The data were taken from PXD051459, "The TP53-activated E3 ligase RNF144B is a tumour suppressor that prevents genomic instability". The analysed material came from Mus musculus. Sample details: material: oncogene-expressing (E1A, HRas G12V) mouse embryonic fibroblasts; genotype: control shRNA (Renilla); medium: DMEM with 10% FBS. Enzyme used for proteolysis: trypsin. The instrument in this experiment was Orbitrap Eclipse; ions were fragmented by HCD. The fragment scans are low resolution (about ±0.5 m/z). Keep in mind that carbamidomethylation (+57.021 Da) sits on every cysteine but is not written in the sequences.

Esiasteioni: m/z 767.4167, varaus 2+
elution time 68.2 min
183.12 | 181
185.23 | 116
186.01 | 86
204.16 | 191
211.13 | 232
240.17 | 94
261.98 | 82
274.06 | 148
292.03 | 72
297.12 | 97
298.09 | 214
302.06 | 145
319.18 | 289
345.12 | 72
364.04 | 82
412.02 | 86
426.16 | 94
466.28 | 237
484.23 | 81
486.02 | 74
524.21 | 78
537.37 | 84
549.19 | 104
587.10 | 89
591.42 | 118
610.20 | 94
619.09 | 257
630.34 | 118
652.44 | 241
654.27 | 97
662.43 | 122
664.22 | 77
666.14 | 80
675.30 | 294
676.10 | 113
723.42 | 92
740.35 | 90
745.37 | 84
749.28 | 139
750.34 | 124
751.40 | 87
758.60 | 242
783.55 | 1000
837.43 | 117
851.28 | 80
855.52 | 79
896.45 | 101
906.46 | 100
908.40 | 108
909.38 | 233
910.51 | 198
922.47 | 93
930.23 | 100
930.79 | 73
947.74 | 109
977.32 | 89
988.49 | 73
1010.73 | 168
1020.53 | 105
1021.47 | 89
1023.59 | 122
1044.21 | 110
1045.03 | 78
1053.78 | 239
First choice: PLSPENLPVPEVSR
Chance of being right: 99%
Close rivals: none
PTMs: none
Formula: C68H112N18O22
Theoretical neutral mass: 1532.8199 Da
Precursor mass error: -0.7 ppm
Matched intensity: 30%
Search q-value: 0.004
Source protein: Coiled-coil domain-containing protein 86 (Ccdc86, Q9JJ89)
Location: 16-29
Protein's organism: Mus musculus
Order not shown by the fragments: P1-L2, P4-E5, P8-V9, P10-R14
Peak assignments: 783.55 (y7), 619.09 (y11++), 758.60 (precursor-H2O++), 211.13 (b2), 298.09 (b3), 183.12 (a2), 1010.73 (y9), 662.43 (y12++), 947.74 (b9), 896.45 (y8), 524.21 (b5)